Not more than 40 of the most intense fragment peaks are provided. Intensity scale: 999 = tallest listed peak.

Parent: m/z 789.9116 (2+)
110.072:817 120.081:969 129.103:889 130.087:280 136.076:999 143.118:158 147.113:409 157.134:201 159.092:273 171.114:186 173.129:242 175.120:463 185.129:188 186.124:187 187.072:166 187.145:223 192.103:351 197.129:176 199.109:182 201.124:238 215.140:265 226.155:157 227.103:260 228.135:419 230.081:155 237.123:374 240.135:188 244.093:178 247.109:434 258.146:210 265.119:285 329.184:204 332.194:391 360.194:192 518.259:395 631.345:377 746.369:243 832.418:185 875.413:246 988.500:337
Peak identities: y(1)-H2O = 129.103 | y(1)-NH3 = 130.087 | immonium Y = 136.076 | y(1) = 147.113 | a(2) = 237.123 | GEG internal = 244.093 | b(2)-H2O = 247.109 | y(2)-NH3 = 258.146 | b(2) = 265.119 | TLN internal = 329.184 | y(3) = 332.194 | b(3)-H2O = 360.194 | y(5) = 518.259 | y(6) = 631.345 | y(7) = 746.369 | y(8) = 875.413 | y(9) = 988.500
ID: YTLNVLEDLGEGQK, very high, 99%
Formula: C69H111N17O25; Monoisotopic mass: 1577.7937 Da; Error: +9.5 ppm; Share of listed intensity explained: 49%; Cleavages seen: 8 of 13; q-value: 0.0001; Protein: Plastin-3 (PLS3, H0VC10); Protein's organism: Cavia porcellus; Measured neutral mass: 1577.809 Da; Order not fixed by the main ion series: Y1-T2, L3-V5, G10-E11, G12-Q13

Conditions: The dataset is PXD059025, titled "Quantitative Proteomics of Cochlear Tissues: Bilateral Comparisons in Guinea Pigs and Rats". The study covers Rattus norvegicus and Cavia porcellus. Sample conditions: run type: fraction series; material: cochlea (whole tissue); health: healthy; extract: SDS-PAGE in-gel trypsin digest; fraction: gel slice 4. The digestion used trypsin. Tandem mass spectra were obtained on Q Exactive by means of HCD fragmentation.